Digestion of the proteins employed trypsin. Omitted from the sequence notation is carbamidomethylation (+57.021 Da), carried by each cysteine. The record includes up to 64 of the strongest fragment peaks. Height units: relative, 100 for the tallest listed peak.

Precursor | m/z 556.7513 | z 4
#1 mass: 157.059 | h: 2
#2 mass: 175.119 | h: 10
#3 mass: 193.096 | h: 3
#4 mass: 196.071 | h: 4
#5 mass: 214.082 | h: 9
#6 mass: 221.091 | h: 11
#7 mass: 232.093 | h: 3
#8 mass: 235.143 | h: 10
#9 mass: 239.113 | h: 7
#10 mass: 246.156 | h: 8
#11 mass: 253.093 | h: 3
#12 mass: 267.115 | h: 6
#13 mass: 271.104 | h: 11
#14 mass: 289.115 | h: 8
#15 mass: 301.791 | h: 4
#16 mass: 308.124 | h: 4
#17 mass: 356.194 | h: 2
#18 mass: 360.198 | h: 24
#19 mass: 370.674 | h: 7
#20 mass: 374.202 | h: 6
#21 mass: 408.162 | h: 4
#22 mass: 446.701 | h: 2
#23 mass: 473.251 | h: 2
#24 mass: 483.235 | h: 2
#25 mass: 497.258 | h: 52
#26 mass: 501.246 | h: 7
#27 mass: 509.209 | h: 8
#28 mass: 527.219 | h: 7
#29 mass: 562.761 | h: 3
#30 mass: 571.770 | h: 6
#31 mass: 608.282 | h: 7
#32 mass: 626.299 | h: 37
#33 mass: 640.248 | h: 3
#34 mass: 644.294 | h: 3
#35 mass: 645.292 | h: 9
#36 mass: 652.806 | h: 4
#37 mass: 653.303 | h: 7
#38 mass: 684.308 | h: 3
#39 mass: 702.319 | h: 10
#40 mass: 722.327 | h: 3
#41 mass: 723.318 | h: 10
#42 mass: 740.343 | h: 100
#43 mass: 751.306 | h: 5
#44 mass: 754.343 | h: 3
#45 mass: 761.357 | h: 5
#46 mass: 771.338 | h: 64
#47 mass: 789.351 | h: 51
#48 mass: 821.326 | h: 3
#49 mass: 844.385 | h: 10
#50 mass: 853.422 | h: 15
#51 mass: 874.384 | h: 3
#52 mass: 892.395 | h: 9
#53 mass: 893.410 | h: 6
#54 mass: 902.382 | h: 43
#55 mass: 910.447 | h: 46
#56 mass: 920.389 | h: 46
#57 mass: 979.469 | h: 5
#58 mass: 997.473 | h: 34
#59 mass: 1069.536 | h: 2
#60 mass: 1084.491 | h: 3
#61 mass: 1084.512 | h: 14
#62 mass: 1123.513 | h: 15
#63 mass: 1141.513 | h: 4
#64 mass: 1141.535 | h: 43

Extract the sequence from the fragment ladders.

Precursor neutral mass is 2222.976 Da (m/z 556.7513, charge state 4+).

y ladder, starting at 19.018 for water plus a proton, read from the C-terminus:
y1 175.119: +156.101 = R
y2 246.156: +71.037 = A
y3 360.198: +114.042 = N
y4 497.258: +137.060 = H
y5 626.299: +129.041 = E
y6 740.343: +114.044 = N
y7 853.422: +113.079 = L/I
y8 910.447: +57.025 = G
y9 997.473: +87.026 = S
y10 1084.512: +87.039 = S
y11 1141.535: +57.023 = G
Last y ion to whole peptide (MH+): 1082.45 = a stretch that the mass alone does not identify

Start at 1.007 (a proton) and follow the b series from the N-terminus:
b(n) 501.246: +500.239 = a stretch that the mass alone does not identify
b(n) 645.292: +144.046 = maybe G + S; order not shown
b(n) 702.319: +57.027 = G
b(n) 789.351: +87.032 = S
b(n) 920.389: +131.038 = M

Joining the ladders at b 920.389 and y 1141.535: 163.07 = Y

The steps fix {500.239}{144.046}GSMYGSSGLNEHNAR, where a mass stands for residues that they leave open. Each L may be isoleucine.

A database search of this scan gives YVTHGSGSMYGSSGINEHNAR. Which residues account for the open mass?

YVTH weighs 500.238, for the gap of 500.239.
GS weighs 144.053, for the gap of 144.046.
Peptide mass: 2222.976 Da (calculated).

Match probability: 0.99
Annotated peaks: {"y1": 175.119, "y2": 246.156, "y3": 360.198, "y4": 497.258, "y5": 626.299, "y6": 740.343, "y6^2": 370.674, "y7": 853.422, "y8": 910.447, "y9": 997.473, "y10": 1084.512, "y11": 1141.535, "y12^2": 652.806, "b4": 501.246, "b6": 645.292, "b7": 702.319, "b8": 789.351, "b9": 920.389, "y5-H2O": 608.282, "y6-H2O": 722.327, "y6-NH3": 723.318, "y8-NH3": 893.410, "y9-H2O": 979.469, "y11-H2O": 1123.513, "y11-NH3^2": 562.761, "y12-NH3^2": 644.294, "b4-H2O": 483.235, "b7-H2O": 684.308, "b8-H2O": 771.338, "b9-H2O": 902.382, "a2": 235.143, "a4": 473.251, "a8": 761.357, "a9": 892.395, "int YG-CO": 193.096, "int SGS-H2O": 214.082, "int YG": 221.091, "int SGS": 232.093, "int TH": 239.113, "int GSGS": 289.115, "int YGS": 308.124}